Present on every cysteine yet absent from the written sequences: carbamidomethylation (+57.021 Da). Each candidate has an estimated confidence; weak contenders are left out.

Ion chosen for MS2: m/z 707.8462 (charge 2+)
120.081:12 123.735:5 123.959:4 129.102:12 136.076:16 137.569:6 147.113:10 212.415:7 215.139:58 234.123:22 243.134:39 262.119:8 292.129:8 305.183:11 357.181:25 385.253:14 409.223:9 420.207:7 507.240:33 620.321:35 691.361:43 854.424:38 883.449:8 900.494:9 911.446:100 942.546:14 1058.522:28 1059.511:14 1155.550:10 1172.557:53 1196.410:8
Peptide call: LENFGYALSDASK
How sure: 0.99
Elemental formula: C63H95N15O22; Calculated monoisotopic mass: 1413.6776 Da; Explained intensity: 84%; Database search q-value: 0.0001; Observed mass: 1413.678 Da
Ion assignments:
120.081 12 imm. F
123.735 5 ?
123.959 4 ?
129.102 12 y1-H2O
136.076 16 imm. Y
137.569 6 ?
147.113 10 y1
212.415 7 ?
215.139 58 a2
234.123 22 internal-NF-CO
243.134 39 b2
262.119 8 internal-NF
292.129 8 internal-GYA
305.183 11 y3
357.181 25 b3
385.253 14 ?
409.223 9 ?
420.207 7 y4
507.240 33 y5
620.321 35 y6
691.361 43 y7
854.424 38 y8
883.449 8 ?
900.494 9 ?
911.446 100 y9
942.546 14 ?
1058.522 28 y10
1059.511 14 ?
1155.550 10 ?
1172.557 53 y11
1196.410 8 ?

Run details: The study covers Spodoptera frugiperda and Trichoplusia ni. Conditions of this sample: strain: High Five; material: cells; extract: tryptic peptides, high pH reversed-phase prefractionated; method: MaxQuant Andromeda peak list, HCD FTMS. Enzyme used for proteolysis: trypsin. These are deconvoluted peaks, so an ion of higher charge, the precursor included, can appear at its 1+ m/z.